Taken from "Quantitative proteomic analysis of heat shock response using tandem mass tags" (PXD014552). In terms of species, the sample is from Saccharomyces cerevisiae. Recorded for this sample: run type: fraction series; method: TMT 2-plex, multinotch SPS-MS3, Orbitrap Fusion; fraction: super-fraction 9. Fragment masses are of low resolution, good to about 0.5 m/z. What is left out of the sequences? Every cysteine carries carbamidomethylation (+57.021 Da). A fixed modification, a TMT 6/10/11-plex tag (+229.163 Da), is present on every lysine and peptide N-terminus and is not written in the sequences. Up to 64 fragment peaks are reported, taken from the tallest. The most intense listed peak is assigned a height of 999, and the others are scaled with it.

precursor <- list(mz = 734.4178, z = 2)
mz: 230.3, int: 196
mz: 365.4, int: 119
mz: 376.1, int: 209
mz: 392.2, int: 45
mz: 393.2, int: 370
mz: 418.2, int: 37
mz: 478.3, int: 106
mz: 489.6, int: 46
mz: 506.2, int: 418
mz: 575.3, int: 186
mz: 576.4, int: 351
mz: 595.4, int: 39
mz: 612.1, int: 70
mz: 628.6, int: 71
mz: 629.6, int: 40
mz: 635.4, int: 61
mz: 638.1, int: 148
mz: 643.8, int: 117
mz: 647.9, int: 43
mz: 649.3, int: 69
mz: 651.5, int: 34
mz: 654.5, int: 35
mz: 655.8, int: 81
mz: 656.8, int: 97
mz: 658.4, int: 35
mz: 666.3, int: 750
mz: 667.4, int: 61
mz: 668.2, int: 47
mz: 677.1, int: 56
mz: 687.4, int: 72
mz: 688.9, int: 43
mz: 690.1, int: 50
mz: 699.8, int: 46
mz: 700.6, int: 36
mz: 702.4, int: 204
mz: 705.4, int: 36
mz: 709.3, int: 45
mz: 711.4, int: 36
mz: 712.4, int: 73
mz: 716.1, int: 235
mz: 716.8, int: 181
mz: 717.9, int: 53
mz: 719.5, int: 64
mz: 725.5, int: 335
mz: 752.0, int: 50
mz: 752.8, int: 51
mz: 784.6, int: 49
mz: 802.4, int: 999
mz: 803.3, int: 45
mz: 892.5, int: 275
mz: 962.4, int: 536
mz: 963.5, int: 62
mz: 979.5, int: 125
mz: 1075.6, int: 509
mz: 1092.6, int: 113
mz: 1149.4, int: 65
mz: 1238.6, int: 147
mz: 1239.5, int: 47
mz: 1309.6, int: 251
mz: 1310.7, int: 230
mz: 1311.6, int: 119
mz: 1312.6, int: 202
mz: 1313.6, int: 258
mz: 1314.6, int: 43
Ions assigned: y_1 +K 376.1, y_3 +SL 576.4, y_4 +E 705.4, y_5 +P 802.4, y_6 +C 962.4, y_7 +L 1075.6, b_1 +Y 393.2, b_2 +L 506.2, b_3 +C 666.3, b_5 +PE 892.5, b_6 +S 979.5, b_7 +L 1092.6, y_4-H2O 687.4, y_5-H2O 784.6, a_2 478.3, prec-H2O 2+ 725.5, b_3 isotope 667.4, y_5 isotope 803.3, y_6 isotope 963.5
Potential peptides: {"YLCPESLK": "99%"}
Source protein: Pantoate--beta-alanine ligase (PAN6, P40459)
Protein positions: 201-208
Taxon: Saccharomyces cerevisiae
Observed mass: 1466.821 Da